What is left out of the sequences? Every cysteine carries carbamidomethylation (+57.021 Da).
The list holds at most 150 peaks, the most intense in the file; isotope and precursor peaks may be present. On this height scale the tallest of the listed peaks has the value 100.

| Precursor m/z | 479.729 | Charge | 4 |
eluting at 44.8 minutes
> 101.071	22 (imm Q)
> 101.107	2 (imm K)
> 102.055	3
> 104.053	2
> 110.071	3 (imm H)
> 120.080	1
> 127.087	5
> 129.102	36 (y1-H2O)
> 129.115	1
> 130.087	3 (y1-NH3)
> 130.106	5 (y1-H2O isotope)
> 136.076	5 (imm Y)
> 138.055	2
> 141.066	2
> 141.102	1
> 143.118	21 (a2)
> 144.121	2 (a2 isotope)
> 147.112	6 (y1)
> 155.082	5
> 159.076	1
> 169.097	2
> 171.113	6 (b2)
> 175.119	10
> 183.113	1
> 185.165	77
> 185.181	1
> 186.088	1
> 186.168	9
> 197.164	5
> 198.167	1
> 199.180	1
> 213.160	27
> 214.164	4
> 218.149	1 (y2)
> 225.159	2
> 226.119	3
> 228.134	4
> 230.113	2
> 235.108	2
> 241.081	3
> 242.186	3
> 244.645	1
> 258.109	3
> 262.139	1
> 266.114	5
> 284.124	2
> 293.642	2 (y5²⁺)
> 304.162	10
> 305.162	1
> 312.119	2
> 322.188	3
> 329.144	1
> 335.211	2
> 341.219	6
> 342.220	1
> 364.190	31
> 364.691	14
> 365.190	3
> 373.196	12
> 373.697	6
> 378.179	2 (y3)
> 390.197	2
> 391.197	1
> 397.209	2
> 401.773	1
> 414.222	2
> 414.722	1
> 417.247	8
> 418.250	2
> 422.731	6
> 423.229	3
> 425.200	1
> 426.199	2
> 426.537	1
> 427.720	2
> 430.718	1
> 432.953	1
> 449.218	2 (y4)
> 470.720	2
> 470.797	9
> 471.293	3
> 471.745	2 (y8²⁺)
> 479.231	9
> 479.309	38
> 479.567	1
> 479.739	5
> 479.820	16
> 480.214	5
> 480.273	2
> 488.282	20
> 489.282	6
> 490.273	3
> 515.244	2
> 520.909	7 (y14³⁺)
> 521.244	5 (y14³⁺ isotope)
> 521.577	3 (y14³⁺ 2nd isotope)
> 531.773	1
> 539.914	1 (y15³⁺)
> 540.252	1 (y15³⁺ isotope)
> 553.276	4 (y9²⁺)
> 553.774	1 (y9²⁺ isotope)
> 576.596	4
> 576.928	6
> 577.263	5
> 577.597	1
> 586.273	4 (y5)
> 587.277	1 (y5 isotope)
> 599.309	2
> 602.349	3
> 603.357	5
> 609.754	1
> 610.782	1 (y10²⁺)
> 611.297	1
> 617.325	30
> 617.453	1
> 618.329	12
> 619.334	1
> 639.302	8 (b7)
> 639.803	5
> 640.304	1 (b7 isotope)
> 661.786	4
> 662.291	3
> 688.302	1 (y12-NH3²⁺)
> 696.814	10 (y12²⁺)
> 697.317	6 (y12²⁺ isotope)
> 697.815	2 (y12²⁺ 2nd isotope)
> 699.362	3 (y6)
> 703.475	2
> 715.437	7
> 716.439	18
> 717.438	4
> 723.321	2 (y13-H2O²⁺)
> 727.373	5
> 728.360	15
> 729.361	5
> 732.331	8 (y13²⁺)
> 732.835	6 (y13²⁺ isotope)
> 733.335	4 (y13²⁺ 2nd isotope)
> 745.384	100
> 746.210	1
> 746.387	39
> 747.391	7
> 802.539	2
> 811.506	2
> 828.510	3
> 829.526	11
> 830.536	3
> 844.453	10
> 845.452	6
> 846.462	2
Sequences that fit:
1) GLQGPADGDYDKLHACAK, probability 0.90
PTMs: only the fixed ones
Calculated monoisotopic mass: 1914.8894 Da
Explained intensity: 20%
Cleavages seen: 15 of 17
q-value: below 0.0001
Observed mass: 1914.887 Da
Order taken from the database: G1-L2, D11-K12
Probable co-eluting peptide: LVQEALER, charge 2, m/z 479.27; its peaks: y1 = 175.119, b2 = 213.160, y2 = 304.162, b3 = 341.219, y3 = 417.247, y4 = 488.282, y5 = 617.325, y6 = 745.384, y7 = 844.453

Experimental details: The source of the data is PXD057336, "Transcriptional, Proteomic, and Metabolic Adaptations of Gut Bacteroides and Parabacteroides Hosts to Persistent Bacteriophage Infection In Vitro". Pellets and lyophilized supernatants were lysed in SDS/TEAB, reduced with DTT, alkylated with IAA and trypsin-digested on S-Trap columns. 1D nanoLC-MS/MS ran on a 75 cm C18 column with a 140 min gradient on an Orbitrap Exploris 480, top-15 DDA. Proteins were subjected to digestion with trypsin. Spectra were acquired by HCD fragmentation; the instrument was Orbitrap Exploris 480.